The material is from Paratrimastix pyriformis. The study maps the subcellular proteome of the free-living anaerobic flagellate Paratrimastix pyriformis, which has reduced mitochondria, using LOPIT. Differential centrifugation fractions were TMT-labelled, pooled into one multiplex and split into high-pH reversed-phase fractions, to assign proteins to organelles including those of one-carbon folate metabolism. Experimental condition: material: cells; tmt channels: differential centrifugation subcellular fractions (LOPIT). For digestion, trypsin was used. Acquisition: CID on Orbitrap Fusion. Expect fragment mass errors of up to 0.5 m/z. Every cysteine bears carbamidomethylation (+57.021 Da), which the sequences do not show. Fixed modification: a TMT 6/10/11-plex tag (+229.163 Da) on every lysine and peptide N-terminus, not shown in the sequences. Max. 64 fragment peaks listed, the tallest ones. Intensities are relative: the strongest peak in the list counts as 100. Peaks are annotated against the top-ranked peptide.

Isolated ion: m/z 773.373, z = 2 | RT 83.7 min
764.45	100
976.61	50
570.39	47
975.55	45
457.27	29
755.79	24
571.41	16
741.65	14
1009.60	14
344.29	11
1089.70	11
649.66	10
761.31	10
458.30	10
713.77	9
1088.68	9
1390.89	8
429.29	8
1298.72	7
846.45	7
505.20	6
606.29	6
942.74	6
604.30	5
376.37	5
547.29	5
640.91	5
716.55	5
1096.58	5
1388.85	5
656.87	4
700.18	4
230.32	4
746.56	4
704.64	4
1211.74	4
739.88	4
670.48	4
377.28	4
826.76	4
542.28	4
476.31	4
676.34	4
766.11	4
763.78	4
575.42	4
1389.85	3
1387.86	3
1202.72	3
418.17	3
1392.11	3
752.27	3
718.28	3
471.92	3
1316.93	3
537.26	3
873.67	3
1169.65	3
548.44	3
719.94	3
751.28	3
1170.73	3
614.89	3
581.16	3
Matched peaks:
  537.26 y5
  1169.65 y10
  476.31 b2 +FV
  604.30 b3 +Q
  718.28 b4 +N
  846.45 b5 +Q
  1009.60 b6 +Y
  1096.58 b7 +S
  1211.74 b8 +D
  1298.72 b9 +S
  230.32 y2-H2O
  764.45 p-H2O++
Ranking:
#1 FVQNQYSDSQT (confident, 99%)
PTMs: only the fixed ones | Molecular formula: C64[13C]4H101N16[15N]O24 | Calculated mass: 1544.7310 Da | Matched intensity: 26% | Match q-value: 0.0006